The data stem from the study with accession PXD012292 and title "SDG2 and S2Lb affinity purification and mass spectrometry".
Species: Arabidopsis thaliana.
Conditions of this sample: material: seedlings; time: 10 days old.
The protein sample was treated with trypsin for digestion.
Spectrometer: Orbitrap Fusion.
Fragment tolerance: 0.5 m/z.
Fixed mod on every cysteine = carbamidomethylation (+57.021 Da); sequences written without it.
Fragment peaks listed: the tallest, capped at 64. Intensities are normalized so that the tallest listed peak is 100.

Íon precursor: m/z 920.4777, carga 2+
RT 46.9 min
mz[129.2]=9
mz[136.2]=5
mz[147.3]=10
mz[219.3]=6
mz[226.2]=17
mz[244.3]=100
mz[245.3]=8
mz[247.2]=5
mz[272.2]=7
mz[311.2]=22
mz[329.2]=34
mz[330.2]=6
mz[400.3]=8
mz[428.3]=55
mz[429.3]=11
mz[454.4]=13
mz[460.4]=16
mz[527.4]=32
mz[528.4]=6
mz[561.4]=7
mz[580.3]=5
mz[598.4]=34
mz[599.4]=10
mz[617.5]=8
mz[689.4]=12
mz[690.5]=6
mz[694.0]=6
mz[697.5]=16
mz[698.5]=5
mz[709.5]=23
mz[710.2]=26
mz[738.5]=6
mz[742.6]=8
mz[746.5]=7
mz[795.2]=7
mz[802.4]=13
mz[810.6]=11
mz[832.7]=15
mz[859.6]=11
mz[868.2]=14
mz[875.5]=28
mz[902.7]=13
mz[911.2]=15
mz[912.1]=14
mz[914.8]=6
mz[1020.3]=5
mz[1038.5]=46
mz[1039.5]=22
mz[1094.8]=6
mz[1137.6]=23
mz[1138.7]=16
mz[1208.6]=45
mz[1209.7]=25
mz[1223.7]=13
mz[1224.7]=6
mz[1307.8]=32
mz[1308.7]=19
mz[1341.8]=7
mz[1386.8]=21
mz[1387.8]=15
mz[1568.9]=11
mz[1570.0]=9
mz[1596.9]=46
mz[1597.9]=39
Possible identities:
* VFTSSTSLRDEYPIPK (prob. 99%)
Modified residues: none | Share of listed intensity explained: 34% | Bonds covered: 8 of 15 | Measured neutral mass: 1838.941 Da | Residues whose order the peaks leave open: V1-F2, T3-S7, L8-D10
Fragment annotation:
147.3	y1
244.3	y2
454.4	y4
617.5	y5
746.5	y6
247.2	b2
710.2	b7
1094.8	b10
1223.7	b11
1386.8	b12
694.0	b12²⁺
742.6	b13²⁺
1596.9	b14
129.2	y1-H2O
226.2	y2-H2O
219.3	a2
1568.9	a14
136.2	immonium Y
1224.7	b11+i
1387.8	b12+i
1597.9	b14+i